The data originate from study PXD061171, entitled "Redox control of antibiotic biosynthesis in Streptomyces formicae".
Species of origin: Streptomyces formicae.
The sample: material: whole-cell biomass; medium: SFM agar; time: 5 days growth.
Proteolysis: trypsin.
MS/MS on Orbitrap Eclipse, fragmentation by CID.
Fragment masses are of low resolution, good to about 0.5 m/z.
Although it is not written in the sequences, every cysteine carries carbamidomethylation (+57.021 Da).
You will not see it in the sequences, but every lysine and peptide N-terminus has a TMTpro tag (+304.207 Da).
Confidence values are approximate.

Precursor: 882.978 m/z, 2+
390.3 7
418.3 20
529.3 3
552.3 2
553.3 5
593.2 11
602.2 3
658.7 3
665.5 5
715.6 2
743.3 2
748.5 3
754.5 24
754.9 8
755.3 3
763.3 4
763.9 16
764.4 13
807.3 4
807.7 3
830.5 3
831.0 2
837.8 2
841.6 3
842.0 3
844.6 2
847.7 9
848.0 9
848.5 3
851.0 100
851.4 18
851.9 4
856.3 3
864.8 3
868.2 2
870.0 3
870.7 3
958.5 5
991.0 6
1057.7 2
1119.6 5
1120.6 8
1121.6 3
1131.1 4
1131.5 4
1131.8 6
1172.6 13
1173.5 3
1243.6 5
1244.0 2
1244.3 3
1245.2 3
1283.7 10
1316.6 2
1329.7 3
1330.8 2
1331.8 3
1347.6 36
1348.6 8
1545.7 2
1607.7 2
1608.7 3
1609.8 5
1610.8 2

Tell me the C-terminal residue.
That is arginine (R).

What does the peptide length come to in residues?
It contains 14 residues.

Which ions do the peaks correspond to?
593.2  y5
807.3  y7
1347.6  y13
418.3  b1
602.2  b3
958.5  b7
1057.7  b8
1172.6  b9
1243.6  b10
1329.7  y13-H2O
754.5  b5-H2O
390.3  a1
1173.5  b9 iso1
1330.8  y13-H2O iso1
1348.6  y13 iso1

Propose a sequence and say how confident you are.
* LPSLGADVDAVM[Oxidation]TR	high, 99%

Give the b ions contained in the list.
b1, b3, b7, b8, b9 and b10.

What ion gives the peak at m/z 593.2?
The ion y5 accounts for m/z 593.2: the last 5 residues (AVMTR), charge 1+.

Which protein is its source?
N-carbamoylputrescine amidase (KY5_6137c, A0A291QI86), residues 246 to 259.